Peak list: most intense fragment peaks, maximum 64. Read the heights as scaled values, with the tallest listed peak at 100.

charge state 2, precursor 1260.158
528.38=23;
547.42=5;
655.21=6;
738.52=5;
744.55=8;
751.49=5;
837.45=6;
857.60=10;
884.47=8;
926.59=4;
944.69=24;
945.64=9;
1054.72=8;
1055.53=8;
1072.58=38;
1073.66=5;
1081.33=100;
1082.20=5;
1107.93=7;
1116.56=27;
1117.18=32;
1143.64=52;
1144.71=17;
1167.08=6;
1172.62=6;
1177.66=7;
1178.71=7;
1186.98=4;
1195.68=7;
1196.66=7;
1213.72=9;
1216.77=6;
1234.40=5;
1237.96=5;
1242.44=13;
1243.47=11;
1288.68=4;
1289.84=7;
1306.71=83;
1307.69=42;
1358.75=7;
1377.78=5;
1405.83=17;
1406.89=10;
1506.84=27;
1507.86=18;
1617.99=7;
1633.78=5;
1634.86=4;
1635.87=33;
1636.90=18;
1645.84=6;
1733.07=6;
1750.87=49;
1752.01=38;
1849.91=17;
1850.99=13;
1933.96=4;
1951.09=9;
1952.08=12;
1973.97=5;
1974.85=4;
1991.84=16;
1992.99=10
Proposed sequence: WTAPLTVDETVYAQSLTDK[Carbamidomethyl]PVK (likely)
Neutral mass: 2518.301 Da
Assignments:
1081.33  y19++
1306.71  y11
1143.64  y10
1750.87  y15
1307.69  y11 isotope
1752.01  y15 isotope
1072.58  y9
1635.87  y14
1506.84  y13
1116.56  y20++
944.69  y8
528.38  y4
1507.86  y13 isotope
1636.90  y14 isotope
1849.91  y16
1405.83  y12
1144.71  y10 isotope
1991.84  b18
1850.99  y16 isotope
1952.08  y17 isotope
1406.89  y12 isotope
1992.99  b18 isotope
857.60  y7
1951.09  y17
945.64  y8 isotope
1213.72  b11
744.55  y6
1055.53  y9-NH3
884.47  b8
1054.72  y9-H2O
1358.75  b12-H2O
1195.68  b11-H2O
1617.99  y14-H2O
1645.84  b15-NH3
1167.08  y21++
1973.97  b18-H2O
1073.66  y9 isotope
751.49  b7-H2O
926.59  y8-H2O
1288.68  y11-H2O
1933.96  y17-NH3

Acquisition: Organism of origin: Staphylococcus aureus subsp. aureus str. Newman. Sample conditions: strain: Newman; material: cells; medium: chemically defined medium without methionine; treatment: methionine addition after methionine deprivation; dose: 10 mM methionine; time: 240 min after methionine addition; method: Orbitrap Elite, label-free. Proteins were digested with trypsin. The technique used to fragment the peptides was CID. Fragment tolerance: 0.5 m/z.